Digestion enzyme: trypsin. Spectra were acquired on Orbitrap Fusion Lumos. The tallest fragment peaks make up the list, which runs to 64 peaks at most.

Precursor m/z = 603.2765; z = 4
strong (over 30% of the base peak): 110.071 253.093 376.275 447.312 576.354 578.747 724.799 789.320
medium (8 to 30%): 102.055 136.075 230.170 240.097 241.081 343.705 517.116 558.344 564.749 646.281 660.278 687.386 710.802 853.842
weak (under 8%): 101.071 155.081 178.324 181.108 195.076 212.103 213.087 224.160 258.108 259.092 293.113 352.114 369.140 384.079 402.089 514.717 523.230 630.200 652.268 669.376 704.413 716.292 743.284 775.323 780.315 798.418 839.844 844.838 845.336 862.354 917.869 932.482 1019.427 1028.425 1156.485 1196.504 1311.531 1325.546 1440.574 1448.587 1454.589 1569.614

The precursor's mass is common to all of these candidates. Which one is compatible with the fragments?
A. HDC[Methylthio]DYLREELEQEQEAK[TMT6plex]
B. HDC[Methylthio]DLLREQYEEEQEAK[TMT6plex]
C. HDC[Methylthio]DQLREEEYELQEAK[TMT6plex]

The answer is B, HDC[Methylthio]DLLREQYEEEQEAK[TMT6plex].

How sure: 99%
What each peak is: {"101.071": "imm. Q", "102.055": "imm. E", "110.071": "imm. H", "136.075": "imm. Y", "224.160": "y2++", "230.170": "cleaved tag", "240.097": "int EQ-H2O", "241.081": "int EE-H2O", "253.093": "b2", "258.108": "int EQ", "259.092": "int EE", "293.113": "int YE", "343.705": "y4-H2O++", "376.275": "y1", "384.079": "b3-H2O", "402.089": "b3", "447.312": "y2", "514.717": "b8++", "517.116": "b4", "558.344": "y3-H2O", "576.354": "y3", "578.747": "b9++", "630.200": "b5", "660.278": "b10++", "687.386": "y4-NH3", "704.413": "y4", "716.292": "b11-NH3++", "724.799": "b11++", "743.284": "b6", "780.315": "b12-H2O++", "789.320": "b12++", "844.838": "b13-H2O++", "845.336": "b13-NH3++", "853.842": "b13++", "917.869": "b14++", "1028.425": "b8", "1156.485": "b9", "1448.587": "b11"}